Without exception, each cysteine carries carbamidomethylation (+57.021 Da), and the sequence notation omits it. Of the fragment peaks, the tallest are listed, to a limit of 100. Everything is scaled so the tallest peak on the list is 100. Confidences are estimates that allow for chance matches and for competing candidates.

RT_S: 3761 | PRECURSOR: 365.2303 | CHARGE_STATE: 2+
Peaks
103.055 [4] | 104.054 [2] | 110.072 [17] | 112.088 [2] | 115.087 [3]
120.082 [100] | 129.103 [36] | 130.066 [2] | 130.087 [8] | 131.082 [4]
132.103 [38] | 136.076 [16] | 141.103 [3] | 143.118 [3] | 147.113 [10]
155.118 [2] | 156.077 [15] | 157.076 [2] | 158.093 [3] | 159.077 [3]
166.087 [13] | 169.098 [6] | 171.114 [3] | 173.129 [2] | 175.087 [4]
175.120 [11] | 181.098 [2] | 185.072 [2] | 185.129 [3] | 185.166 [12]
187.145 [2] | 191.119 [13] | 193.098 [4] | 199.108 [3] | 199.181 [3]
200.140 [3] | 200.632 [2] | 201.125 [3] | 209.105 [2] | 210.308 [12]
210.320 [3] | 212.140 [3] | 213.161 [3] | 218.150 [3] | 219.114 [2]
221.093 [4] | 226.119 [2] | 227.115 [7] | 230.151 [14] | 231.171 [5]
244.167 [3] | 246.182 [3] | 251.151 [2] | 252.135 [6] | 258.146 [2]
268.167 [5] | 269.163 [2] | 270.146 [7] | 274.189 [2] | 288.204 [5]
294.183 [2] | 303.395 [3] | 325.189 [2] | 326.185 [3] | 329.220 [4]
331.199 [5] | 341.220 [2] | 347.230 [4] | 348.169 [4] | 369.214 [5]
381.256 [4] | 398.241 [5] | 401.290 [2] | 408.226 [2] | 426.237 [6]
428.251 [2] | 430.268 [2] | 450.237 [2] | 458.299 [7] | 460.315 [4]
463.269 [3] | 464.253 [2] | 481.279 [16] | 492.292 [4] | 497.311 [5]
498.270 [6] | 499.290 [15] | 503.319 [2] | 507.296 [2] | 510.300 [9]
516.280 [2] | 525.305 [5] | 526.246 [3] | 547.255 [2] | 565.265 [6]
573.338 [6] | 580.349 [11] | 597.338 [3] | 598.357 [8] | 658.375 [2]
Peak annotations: 132.103 y_1+ +L | 231.171 y_2+ +V | 230.151 b_2+ +TK | 331.199 b_3+ +T | 428.251 b_4+ +P | 499.290 b_5+ +A | 598.357 b_6+ +V | 213.161 y_2-H2O+ | 212.140 b_2-H2O+ | 481.279 b_5-H2O+ | 580.349 b_6-H2O+
Proposed peptide: TKTPAVL - good
Formula: C33H60N8O10
Theoretical neutral mass: 728.4432 Da
Bond coverage: 5 of 6
Observed mass: 728.446 Da
Specificity: one end was not made by the enzyme

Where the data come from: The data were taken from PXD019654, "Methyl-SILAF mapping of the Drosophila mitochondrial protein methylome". The sample was obtained from Drosophila melanogaster. Digestion: trypsin. The peptide ions were fragmented by HCD.